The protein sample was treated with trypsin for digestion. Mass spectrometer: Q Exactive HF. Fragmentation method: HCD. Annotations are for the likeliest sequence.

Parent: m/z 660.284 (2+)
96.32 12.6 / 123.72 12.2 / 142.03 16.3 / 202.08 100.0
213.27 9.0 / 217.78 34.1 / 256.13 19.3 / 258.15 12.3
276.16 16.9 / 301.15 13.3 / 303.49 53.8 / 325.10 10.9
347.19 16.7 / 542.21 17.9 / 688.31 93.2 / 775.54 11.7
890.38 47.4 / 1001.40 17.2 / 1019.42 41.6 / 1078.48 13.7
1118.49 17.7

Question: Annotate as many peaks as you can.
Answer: 276.16 is y2, 347.19 is y3, 688.31 is y6, 890.38 is y8, 1019.42 is y9, 1118.49 is y10, 202.08 is b2, 301.15 is b3, 258.15 is y2-H2O, 1001.40 is y9-H2O, 542.21 is internal PDEAE

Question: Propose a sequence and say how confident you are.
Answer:
1) SNVESDPDEAEK	99%

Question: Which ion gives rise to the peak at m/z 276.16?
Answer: At m/z 276.16: y2, corresponding to the last 2 residues (EK), charge 1+.

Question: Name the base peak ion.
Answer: The peak at m/z 202.08 is the ion b2, which here means the first 2 residues (SN), charge 1+.

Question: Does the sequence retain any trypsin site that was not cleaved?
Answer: It has none.

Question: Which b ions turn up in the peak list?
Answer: b2 and b3.